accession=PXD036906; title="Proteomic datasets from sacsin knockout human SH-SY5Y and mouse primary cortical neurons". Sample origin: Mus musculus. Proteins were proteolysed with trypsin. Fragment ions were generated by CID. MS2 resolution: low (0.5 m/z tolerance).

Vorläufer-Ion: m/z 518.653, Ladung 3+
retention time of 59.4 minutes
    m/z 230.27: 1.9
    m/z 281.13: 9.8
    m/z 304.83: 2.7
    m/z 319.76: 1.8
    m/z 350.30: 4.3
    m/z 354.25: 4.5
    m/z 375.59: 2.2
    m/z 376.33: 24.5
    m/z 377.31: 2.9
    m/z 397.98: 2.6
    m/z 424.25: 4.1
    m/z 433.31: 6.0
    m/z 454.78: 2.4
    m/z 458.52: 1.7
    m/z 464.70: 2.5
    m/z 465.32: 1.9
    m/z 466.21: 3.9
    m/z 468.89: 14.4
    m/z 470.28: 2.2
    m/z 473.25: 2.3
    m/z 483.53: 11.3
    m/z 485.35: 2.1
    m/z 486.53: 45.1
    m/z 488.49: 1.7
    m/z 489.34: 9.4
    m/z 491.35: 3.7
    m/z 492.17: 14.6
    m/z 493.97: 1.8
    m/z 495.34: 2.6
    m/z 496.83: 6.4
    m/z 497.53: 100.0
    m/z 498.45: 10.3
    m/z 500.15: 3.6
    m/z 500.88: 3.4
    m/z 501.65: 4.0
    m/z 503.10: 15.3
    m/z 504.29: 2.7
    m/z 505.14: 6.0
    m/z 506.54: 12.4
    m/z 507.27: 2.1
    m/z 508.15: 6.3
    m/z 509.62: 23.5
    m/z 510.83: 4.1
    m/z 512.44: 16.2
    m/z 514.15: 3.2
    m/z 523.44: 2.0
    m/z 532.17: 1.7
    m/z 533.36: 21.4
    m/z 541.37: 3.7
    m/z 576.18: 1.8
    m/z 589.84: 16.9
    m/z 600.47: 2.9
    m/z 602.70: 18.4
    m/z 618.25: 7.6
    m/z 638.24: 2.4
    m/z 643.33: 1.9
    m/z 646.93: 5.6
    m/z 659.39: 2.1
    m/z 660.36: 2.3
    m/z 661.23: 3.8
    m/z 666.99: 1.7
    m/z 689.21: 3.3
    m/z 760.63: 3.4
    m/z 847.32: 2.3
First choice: (tmt)-GAHLVSAAELK(tmt)
How sure: 0.99
Formula: C64[13C]8H122N16[15N]2O19 | Monoisotopic mass: 1552.9343 Da | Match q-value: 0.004 | Source protein: Sushi domain containing 5 (Susd5, G3UW60) | Position in protein: 61-71 | Protein's organism: Mus musculus
Explained peaks: 354.25 = b5(2+), 376.33 = y1, 377.31 = y1 iso1, 433.31 = b7(2+), 468.89 = b8(2+), 489.34 = y2, 495.34 = b3, 533.36 = b9(2+), 589.84 = b10(2+) or y9-18(2+), 618.25 = y3